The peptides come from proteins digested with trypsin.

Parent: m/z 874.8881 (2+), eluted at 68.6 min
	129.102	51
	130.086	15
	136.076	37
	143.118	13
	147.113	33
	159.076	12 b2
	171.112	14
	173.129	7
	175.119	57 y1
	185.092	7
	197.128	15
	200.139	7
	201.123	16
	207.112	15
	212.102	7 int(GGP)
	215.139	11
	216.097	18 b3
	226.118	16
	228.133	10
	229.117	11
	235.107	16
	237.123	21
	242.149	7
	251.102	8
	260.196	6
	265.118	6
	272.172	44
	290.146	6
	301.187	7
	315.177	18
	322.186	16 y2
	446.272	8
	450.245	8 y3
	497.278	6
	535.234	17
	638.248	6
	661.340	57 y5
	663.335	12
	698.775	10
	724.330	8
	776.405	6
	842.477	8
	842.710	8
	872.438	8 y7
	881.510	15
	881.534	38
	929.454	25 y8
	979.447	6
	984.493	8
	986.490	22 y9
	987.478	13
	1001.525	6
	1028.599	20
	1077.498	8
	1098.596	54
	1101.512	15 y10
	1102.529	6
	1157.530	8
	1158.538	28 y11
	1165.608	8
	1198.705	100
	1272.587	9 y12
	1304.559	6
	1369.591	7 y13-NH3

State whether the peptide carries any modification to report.
Yes, list deamidation on N8.

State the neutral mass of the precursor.
A neutral mass of 1747.762 Da follows from (m/z − 1.00728) × 2.

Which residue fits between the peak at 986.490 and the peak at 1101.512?
Subtraction gives 115.022, which matches the residue mass of asparagine (N) with deamidation (115.027).

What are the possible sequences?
{"TGGFNNGN(+0.98)GGPNPNQFR": "good"}

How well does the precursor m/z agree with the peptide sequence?
The theoretical value, m/z 874.8904, yields a relative error of -2.6 ppm.

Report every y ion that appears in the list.
y1, y2, y3, y5, y7, y8, y9, y10, y11 and y12.